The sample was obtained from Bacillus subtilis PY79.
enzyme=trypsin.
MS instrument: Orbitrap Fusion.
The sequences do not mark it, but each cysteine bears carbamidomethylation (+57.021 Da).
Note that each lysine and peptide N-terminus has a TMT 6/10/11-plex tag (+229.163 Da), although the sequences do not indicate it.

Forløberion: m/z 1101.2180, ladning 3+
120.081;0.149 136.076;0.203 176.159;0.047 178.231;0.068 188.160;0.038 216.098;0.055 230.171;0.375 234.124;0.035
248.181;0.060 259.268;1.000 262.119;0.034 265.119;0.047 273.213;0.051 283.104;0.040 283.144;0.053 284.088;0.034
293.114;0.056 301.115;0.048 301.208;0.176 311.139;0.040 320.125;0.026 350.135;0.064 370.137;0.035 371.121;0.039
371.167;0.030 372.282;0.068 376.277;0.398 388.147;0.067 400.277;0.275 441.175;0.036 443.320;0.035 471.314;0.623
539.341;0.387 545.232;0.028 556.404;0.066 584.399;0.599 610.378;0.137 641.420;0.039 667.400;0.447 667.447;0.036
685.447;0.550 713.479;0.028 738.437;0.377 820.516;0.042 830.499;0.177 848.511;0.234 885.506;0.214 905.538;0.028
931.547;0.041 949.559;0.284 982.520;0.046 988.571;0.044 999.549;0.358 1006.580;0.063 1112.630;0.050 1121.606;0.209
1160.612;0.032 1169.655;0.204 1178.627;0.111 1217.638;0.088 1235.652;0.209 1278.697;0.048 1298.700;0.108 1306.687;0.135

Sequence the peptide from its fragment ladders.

Given a precursor m/z of 1101.2180 and a charge of 3+, the neutral mass equals 3300.632 Da.

y series, reading in from the C-terminus, initial value water plus a proton (19.018):
y1 376.277: +357.259 = K(+229.16)
y2 539.341: +163.064 = Y
y3 610.378: +71.037 = A
y4 667.400: +57.022 = G
y5 738.437: +71.037 = A
y6 885.506: +147.069 = F
y7 999.549: +114.043 = N
y8 1112.630: +113.081 = L/I
y9 1169.655: +57.025 = G
y10 1298.700: +129.045 = E
Delta (MH+ - last y): 2002.94 = a stretch that the mass alone does not identify

Reading from the N-terminal end, the b series starts at a proton (1.007):
b1 301.208: +300.201 = A with the terminal +229.16
b2 400.277: +99.069 = V
b3 471.314: +71.037 = A
b4 584.399: +113.085 = L/I
b5 685.447: +101.048 = T
b6 848.511: +163.064 = Y
b7 949.559: +101.048 = T
b8 1006.580: +57.021 = G
b9 1121.606: +115.026 = D
b10 1178.627: +57.021 = G
b11 1235.652: +57.025 = G
b12 1306.687: +71.035 = A

The complement of y 1298.700 lies 697.26 from b 1306.687: a stretch that the mass alone does not identify

That gives AVALTYTGDGGA<697.26>EGLNFAGAYK; these steps do not settle the rest. L stands for leucine or isoleucine, which have the same mass.

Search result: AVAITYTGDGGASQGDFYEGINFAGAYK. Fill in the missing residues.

Gap 697.26 -> SQGDFY (697.271)
The whole peptide comes to 3300.634 Da, against 3300.632 measured.

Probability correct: 99%
Peak labels:
471.314	b3
584.399	b4
685.447	b5
667.400	y4
376.277	y1
539.341	y2
738.437	y5
230.171	tag ion
999.549	y7
949.559	b7
400.277	b2
848.511	b6
885.506	y6
1121.606	b9
1235.652	b11
1169.655	y9
136.076	imm Y
830.499	b6-H2O
301.208	b1
120.081	imm F
610.378	y3
1306.687	b12
1178.627	b10
1298.700	y10
1217.638	b11-H2O
372.282	a2
388.147	SQGD internal
556.404	a4
350.135	YEG internal
1006.580	b8
293.114	YE internal
216.098	SQ internal
283.144	FY-CO internal
273.213	a1
1112.630	y8
1278.697	a12
301.115	QGD internal
265.119	TY internal
982.520	y7-NH3
988.571	b8-H2O
820.516	a6
931.547	b7-H2O
311.139	FY internal
443.320	a3
234.124	NF-CO internal
262.119	NF internal
1160.612	b10-H2O
320.125	GDF internal